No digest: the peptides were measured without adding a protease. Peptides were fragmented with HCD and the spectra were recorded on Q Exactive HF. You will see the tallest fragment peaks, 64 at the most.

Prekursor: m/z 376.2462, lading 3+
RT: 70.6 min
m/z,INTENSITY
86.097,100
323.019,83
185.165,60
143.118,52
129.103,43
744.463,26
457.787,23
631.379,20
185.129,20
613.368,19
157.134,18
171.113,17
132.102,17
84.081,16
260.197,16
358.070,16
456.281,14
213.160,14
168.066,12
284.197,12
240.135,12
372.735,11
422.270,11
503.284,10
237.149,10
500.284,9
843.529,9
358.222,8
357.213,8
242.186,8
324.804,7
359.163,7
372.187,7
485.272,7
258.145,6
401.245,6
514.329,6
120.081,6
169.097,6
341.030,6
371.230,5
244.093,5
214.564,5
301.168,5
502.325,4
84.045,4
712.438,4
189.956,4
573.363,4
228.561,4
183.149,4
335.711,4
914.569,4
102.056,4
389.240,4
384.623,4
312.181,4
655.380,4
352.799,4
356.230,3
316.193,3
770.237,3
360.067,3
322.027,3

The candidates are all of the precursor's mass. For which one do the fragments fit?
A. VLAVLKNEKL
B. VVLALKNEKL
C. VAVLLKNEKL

A, i.e. VLAVLKNEKL.

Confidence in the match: near certain, 99%
Peak identities: 84.045: E-18 immonium | 84.081: K-17 immonium | 86.097: L/I immonium | 102.056: E immonium | 132.102: y1 | 143.118: int(AV-28) | 157.134: int(LA-28) | 171.113: int(AV) | 185.129: int(LA) | 185.165: a2 | 213.160: b2 | 240.135: int(EK-18) | 242.186: y2-18 | 244.093: int(NE) | 258.145: int(EK) | 260.197: y2 | 284.197: b3 | 316.193: y5(2+) | 356.230: int(LKN) | 371.230: y3-18 | 372.187: int(KNE) | 372.735: y6(2+) | 389.240: y3 | 422.270: y7(2+) | 457.787: y8(2+) | 485.272: y4-18 | 500.284: int(KNEK) | 503.284: y4 | 514.329: y9(2+) | 613.368: y5-18 | 631.379: y5 | 744.463: y6 | 843.529: y7 | 914.569: y8